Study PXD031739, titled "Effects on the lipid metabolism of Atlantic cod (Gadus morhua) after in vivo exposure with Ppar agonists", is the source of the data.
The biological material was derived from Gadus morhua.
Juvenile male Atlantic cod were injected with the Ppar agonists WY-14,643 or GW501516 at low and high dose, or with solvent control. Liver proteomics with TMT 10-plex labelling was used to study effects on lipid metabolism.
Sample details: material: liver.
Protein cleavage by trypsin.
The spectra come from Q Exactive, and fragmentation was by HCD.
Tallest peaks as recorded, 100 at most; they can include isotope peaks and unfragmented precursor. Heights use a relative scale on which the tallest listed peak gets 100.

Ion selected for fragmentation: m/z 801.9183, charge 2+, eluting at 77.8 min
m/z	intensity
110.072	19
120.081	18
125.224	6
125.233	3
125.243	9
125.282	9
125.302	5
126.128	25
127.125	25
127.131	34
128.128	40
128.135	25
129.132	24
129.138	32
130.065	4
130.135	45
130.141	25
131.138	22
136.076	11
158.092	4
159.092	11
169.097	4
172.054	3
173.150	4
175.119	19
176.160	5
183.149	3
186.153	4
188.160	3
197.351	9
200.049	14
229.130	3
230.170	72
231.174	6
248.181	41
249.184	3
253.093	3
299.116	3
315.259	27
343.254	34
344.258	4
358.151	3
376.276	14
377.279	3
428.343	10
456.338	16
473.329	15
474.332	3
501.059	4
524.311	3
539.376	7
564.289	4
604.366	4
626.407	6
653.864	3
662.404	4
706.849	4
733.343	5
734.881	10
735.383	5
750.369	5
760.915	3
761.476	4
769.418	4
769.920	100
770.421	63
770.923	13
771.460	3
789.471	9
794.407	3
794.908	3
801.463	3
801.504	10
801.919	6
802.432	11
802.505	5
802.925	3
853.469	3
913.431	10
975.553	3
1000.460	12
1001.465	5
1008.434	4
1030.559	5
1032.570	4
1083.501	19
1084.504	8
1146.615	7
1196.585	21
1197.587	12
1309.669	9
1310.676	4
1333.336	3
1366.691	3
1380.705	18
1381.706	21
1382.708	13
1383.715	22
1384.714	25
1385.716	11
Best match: [+229.1629]-LLM[+15.9949]SYWGNFAR
Posterior probability: 99%
Not ruled out: none
Modified residues: a TMT 6/10/11-plex tag on the N-terminus and oxidation on M3
Calculated monoisotopic mass: 1601.8227 Da
Precursor neutral mass: 1601.822 Da
Marked peaks:
  175.119 y1
  564.289 y5
  750.369 y6
  913.431 y7
  1000.460 y8
  343.254 b1
  456.338 b2
  853.469 b5
  158.092 y1-NH3
  229.130 y2-NH3
  733.343 y6-NH3
  1083.501 y9-CH4SO
  1196.585 y10-CH4SO
  539.376 b3-CH4SO
  626.407 b4-CH4SO
  789.471 b5-CH4SO
  975.553 b6-CH4SO
  1032.570 b7-CH4SO
  1146.615 b8-CH4SO
  315.259 a1
  428.343 a2
  769.920 prec-CH4SO²⁺
  801.919 prec²⁺
  358.151 internal WGN
  120.081 F immonium
  136.076 Y immonium
  159.092 W immonium
  230.170 tag ion
  126.128 reporter
  127.125 reporter
  127.131 reporter
  128.128 reporter
  128.135 reporter
  129.132 reporter
  129.138 reporter
  130.135 reporter
  130.141 reporter
  131.138 reporter
  231.174 tag ion 13C
  344.258 b1 13C
  770.421 prec-CH4SO²⁺ 13C
  770.923 prec-CH4SO²⁺ 13C2
  1001.465 y8 13C
  1084.504 y9-CH4SO 13C
  1197.587 y10-CH4SO 13C